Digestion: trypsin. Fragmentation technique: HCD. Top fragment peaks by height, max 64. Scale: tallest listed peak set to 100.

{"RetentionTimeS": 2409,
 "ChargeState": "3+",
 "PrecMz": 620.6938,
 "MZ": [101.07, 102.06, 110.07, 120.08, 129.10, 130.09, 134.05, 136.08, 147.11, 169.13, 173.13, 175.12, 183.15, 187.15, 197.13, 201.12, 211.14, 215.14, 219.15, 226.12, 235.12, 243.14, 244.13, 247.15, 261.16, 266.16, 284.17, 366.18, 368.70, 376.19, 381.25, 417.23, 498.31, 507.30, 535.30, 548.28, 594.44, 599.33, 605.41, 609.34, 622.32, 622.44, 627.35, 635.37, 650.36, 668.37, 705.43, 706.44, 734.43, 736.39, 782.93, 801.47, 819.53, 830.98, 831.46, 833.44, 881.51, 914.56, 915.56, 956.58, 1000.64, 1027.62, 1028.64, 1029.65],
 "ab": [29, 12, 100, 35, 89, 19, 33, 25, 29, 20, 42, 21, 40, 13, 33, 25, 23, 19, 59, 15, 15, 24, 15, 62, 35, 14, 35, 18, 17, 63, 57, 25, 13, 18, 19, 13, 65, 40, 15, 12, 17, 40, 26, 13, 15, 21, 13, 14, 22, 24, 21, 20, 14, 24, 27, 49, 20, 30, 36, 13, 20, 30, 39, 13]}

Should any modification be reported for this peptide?
No modification to report.

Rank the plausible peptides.
SLSFRPLILPHSSHIR 0.99

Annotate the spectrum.
immonium H	110.07
immonium F	120.08
a2	173.13
y1	175.12
b2	201.12
y6++	368.70
y7++	417.23
y5	599.33
y11++	635.37
y6	736.39
b7	801.47
y7	833.44
b8	914.56

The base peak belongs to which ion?
That peak, m/z 110.07, is immonium H: the immonium ion of histidine.

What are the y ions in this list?
y1, y5, y6, y7 and y11.

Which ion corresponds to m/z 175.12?
The peak at m/z 175.12 is y1: the last residue (R), charge 1+.